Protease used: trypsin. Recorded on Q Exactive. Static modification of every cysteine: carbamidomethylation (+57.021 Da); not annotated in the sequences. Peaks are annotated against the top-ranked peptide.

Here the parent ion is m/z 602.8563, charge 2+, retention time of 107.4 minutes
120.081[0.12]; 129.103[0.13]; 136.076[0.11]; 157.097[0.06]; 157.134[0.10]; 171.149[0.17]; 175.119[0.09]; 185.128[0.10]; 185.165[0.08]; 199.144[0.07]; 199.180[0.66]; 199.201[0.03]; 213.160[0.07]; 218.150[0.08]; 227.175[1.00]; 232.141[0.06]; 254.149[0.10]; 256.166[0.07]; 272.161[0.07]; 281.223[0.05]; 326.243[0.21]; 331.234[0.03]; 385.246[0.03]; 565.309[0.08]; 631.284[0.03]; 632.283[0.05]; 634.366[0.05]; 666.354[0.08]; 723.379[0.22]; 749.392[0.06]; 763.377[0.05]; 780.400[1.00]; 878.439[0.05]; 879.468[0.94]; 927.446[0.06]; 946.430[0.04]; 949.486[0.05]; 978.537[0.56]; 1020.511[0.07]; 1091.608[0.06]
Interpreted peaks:
- 780.400: y8
- 227.175: b2
- 879.468: y9
- 199.180: a2
- 978.537: y10
- 723.379: y7
- 326.243: b3
- 171.149: int. VV-28
- 129.103: int. VG-28
- 136.076: Imm-Y
- 175.119: y1
- 565.309: y5
- 666.354: y6
- 185.165: int. LV-28
- 256.166: int. VVG
- 199.144: int. VV
- 213.160: int. LV
- 157.097: int. VG
- 232.141: y2
- 763.377: y8-17
Ranking:
- ILVVGGTGYIGR [99%]
Modifications: none
Elemental formula: C55H93N15O15
Share of listed intensity explained: 82%